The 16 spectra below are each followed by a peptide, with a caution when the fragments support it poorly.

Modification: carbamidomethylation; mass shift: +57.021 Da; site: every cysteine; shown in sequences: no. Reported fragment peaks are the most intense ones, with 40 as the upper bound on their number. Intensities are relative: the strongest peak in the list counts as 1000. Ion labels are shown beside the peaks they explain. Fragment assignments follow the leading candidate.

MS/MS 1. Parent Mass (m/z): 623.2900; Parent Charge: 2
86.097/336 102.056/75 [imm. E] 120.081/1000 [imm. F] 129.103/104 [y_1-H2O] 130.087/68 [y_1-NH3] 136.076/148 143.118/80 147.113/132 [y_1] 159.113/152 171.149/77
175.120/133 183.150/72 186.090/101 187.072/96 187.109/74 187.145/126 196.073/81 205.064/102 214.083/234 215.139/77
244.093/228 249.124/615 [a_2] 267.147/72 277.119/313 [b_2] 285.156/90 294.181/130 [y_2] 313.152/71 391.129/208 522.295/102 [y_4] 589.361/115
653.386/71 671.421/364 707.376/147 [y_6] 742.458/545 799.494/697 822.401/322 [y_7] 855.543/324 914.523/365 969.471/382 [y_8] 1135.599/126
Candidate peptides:
- FEFN[+0.9840]GQEVFK (secure, 99%)
Species: Sordaria macrospora

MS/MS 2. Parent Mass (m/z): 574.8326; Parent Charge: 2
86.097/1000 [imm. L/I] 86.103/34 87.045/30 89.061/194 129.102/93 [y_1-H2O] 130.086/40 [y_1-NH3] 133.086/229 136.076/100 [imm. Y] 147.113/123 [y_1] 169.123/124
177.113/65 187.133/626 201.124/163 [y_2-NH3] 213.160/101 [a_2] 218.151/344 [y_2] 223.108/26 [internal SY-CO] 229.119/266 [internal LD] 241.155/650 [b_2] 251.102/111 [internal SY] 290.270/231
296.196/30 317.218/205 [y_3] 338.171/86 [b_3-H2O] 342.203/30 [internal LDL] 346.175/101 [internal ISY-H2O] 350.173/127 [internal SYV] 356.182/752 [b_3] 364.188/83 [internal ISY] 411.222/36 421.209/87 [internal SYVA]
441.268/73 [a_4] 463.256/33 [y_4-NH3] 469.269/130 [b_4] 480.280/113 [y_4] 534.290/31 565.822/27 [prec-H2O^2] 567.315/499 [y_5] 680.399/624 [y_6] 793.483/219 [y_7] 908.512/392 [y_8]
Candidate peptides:
- [+27.9949]-VLDLISYVAK (favoured, 80%)
- something else (outside chance, 20%)

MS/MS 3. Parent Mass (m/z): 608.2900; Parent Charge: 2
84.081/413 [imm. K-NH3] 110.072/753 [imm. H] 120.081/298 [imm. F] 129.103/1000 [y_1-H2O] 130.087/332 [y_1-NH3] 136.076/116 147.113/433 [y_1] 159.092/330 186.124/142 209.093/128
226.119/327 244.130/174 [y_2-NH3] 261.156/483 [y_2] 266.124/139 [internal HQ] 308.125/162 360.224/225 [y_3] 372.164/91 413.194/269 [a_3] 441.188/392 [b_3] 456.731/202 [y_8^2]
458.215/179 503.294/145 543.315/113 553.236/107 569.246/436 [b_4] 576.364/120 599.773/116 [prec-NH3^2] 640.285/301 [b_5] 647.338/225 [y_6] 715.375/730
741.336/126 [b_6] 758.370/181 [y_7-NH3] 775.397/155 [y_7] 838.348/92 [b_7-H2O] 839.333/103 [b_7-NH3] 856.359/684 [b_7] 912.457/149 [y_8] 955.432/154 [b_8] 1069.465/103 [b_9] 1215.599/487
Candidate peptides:
- [+27.9949]-QFHQATDVNK (probable, 90%)
Species: Sordaria macrospora

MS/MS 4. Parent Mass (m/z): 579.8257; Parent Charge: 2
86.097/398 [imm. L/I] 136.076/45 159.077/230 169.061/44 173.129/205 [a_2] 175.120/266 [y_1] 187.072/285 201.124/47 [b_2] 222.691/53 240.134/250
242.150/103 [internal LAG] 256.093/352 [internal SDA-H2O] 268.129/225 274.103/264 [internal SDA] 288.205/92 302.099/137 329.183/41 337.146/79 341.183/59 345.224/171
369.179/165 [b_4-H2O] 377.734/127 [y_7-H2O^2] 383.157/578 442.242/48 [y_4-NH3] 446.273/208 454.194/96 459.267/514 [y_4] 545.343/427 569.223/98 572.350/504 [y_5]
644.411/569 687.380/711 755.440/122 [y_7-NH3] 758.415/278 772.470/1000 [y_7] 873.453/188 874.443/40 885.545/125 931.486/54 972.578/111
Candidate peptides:
- LSDASLLAGK[+27.9949]R (probable, 90%)
Species: Sordaria macrospora

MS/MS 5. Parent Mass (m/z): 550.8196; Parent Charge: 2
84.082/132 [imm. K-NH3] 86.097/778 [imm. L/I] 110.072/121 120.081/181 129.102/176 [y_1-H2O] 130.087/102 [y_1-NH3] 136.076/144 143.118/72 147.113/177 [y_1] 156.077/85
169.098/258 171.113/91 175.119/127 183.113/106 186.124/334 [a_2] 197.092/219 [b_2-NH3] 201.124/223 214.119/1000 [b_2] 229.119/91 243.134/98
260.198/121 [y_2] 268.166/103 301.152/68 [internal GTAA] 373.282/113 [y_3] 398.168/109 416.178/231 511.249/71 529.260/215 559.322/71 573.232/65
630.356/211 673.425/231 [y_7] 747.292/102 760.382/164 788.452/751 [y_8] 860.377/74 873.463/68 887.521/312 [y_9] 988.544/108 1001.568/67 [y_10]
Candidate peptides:
- VNVN[+0.9840]GTAAIIK (secure, 99%)
Species: Sordaria macrospora

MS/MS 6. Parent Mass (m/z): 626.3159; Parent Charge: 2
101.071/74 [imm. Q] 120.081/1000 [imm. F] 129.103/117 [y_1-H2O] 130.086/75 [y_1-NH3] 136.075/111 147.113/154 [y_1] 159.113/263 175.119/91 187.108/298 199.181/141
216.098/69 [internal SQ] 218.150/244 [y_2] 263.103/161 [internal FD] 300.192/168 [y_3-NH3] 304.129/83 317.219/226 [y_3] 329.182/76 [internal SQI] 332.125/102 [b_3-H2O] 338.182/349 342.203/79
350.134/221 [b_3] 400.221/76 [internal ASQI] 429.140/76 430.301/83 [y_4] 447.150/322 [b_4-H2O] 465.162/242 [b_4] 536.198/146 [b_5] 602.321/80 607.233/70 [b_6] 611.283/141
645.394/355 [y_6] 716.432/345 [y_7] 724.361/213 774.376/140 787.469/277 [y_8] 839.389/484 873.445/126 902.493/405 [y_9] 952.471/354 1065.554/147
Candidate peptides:
- [+27.9949]-SSFDAASQIVAK (favoured, 80%)
- something else (outside chance, 20%)

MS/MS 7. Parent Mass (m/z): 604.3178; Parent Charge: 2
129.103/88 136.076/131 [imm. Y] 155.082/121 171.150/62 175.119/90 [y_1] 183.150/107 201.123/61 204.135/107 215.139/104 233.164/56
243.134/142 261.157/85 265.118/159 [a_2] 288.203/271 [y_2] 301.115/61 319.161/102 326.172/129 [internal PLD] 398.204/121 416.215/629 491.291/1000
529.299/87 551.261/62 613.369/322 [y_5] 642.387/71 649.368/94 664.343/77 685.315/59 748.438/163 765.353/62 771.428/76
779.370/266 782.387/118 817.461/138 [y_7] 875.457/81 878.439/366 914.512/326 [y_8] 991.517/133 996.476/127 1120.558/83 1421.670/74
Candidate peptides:
- EYPGFPLDIR with an M+1 precursor (favoured, 70%)
- EYPEFPRLR with an M+1 precursor (outside chance, 5%)
- something else (outside chance, 25%)
Another sequence also explains some of the peaks.

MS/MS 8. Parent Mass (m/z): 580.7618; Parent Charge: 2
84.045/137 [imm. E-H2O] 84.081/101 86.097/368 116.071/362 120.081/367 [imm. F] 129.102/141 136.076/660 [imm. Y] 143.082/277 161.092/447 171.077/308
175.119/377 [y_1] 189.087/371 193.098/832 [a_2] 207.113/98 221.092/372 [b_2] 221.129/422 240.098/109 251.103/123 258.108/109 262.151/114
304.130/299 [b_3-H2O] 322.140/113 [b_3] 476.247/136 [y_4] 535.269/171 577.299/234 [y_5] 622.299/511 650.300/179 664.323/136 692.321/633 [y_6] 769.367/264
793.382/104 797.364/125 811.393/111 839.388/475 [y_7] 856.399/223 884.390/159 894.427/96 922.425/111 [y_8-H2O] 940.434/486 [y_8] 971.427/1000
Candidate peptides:
- GYTFS[+27.9949]TTAER (probable, 85%)
- something else (outside chance, 15%)

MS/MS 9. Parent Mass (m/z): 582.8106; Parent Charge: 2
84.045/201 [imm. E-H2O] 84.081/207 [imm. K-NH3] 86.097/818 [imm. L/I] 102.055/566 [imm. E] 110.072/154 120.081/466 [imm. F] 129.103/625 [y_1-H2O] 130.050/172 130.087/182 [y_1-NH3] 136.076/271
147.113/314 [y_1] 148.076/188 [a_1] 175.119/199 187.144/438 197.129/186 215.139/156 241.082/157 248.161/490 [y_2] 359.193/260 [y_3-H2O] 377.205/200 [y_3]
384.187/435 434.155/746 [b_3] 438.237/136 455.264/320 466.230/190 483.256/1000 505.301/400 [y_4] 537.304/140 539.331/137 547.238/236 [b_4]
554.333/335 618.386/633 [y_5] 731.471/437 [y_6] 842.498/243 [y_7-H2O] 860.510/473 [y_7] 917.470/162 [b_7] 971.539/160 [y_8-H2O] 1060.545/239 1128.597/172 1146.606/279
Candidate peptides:
- [+27.9949]-FEEIIKETK (probable, 90%)
Species: Sordaria macrospora

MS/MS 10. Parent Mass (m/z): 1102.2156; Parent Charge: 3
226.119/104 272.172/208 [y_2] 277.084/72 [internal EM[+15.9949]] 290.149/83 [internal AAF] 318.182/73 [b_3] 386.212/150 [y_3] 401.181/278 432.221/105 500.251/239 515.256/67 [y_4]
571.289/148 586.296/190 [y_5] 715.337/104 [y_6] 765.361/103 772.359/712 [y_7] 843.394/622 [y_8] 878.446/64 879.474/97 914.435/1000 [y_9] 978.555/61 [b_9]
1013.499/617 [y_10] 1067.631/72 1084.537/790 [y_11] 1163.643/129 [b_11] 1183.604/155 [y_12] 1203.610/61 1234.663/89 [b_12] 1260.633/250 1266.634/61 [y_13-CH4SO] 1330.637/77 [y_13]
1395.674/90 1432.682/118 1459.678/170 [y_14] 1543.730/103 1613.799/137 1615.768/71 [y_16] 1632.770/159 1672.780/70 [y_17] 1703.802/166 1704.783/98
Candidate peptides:
- FLGLFSTLVNAAFSYGGVEM[+15.9949]VAVAAGEAENPR with an M+1 precursor (secure, 99%)
Species: Sordaria macrospora

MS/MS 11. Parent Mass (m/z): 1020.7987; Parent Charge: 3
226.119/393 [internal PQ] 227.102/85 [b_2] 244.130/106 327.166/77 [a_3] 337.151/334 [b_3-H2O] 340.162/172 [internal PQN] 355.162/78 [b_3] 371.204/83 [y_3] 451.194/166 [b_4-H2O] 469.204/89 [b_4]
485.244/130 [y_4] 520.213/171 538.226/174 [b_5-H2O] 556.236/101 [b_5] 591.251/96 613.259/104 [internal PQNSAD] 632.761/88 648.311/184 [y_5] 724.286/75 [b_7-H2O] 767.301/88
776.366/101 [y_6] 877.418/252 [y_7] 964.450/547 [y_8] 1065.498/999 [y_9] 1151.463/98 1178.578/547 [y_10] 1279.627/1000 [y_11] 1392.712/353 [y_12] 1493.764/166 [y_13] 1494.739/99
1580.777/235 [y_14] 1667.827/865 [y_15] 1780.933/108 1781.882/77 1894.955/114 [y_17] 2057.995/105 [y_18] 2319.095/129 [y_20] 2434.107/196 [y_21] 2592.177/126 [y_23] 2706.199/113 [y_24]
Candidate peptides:
- [+27.9949]-TPQNSADCTYNLSSTLTLTSTQYNSHK (favoured, 80%)
- T[+27.9949]PQNSADCTYNLSSTLTLTSTQYNSHK (outside chance, 5%)
Same sequence; the site is what is uncertain.

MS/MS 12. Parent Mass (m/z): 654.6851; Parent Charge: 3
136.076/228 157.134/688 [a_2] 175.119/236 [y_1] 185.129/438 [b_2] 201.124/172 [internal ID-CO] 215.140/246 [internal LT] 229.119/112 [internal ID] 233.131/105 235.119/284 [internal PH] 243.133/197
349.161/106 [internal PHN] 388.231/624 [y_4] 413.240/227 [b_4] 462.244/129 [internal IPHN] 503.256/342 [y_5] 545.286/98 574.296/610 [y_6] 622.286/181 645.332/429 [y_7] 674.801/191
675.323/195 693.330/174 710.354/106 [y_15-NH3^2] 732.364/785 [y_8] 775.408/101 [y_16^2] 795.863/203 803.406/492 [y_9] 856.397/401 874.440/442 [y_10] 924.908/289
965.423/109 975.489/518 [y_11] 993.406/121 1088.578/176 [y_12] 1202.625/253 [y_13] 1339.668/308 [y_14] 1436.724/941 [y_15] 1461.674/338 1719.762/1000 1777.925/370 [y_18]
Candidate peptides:
- ALIDIPHNLTAASAAN[+0.9840]GGVR (secure, 99%)
Species: Sordaria macrospora

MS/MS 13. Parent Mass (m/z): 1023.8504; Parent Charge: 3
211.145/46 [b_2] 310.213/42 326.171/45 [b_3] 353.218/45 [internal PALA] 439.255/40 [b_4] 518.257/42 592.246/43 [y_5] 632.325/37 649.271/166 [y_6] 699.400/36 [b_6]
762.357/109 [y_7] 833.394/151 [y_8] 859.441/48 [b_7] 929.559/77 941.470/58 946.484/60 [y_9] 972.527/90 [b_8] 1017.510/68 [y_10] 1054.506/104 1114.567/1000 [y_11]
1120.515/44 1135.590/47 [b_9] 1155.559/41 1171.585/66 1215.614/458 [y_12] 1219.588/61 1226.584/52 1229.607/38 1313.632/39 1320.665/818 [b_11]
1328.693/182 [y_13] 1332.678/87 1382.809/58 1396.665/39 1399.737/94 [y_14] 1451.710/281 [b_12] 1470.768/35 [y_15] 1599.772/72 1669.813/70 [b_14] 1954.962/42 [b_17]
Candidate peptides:
- IPDLLFCLYQGMFAAITPALAIGACADR with an M+1 precursor (secure, 98%)
Species: Sordaria macrospora

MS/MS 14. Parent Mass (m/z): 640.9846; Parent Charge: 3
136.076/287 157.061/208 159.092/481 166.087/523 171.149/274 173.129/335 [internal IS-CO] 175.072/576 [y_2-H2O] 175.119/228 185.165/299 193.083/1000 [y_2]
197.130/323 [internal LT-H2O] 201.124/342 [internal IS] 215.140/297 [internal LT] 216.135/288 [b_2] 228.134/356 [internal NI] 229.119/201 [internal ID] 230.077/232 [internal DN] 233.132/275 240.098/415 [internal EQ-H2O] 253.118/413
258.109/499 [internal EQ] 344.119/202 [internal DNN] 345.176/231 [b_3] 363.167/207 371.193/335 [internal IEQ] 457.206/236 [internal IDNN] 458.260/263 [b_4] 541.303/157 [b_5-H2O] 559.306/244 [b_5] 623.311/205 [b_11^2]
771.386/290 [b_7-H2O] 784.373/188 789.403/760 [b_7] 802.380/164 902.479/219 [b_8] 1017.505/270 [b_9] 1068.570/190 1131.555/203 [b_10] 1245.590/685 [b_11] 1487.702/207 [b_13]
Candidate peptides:
- SKELTTEIDNNIEQISS (secure, 99%)
Species: Homo sapiens
Termini: one end was not made by the enzyme

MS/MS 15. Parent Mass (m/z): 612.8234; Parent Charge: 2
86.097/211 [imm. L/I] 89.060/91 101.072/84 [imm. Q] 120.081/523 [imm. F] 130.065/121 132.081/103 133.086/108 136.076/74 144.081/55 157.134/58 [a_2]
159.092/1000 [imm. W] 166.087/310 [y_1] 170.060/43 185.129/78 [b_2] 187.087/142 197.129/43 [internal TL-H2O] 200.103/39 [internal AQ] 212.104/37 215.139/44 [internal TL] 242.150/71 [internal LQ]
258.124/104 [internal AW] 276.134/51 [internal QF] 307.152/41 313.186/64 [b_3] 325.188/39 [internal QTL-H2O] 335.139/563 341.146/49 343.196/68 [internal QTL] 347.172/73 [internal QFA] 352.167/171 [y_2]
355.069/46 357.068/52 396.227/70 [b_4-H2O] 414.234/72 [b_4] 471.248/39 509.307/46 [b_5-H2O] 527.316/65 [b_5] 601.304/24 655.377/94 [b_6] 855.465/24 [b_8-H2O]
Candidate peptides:
- LAQTLQFAWF (secure, 99%)
Species: Sordaria macrospora
Termini: one end was not made by the enzyme

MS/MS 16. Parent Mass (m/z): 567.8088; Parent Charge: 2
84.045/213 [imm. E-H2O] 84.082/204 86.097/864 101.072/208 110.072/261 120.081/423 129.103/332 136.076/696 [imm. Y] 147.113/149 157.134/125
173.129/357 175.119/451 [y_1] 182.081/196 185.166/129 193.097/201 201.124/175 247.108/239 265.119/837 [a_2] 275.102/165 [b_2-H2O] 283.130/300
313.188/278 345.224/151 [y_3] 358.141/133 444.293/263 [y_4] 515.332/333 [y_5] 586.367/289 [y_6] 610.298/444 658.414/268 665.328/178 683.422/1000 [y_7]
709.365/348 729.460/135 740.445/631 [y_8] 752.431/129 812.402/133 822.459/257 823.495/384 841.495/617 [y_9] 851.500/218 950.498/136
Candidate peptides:
- EYTGPAAVVAR with an M+1 precursor (probable, 90%)
Species: Sordaria macrospora

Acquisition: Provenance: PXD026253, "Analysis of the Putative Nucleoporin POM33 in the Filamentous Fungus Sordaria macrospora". This sample is of Sordaria macrospora origin. Proteins were proteolysed with trypsin. Acquisition instrument: Q Exactive HF. Fragments with a clear isotope pattern were recalculated as singly charged ions.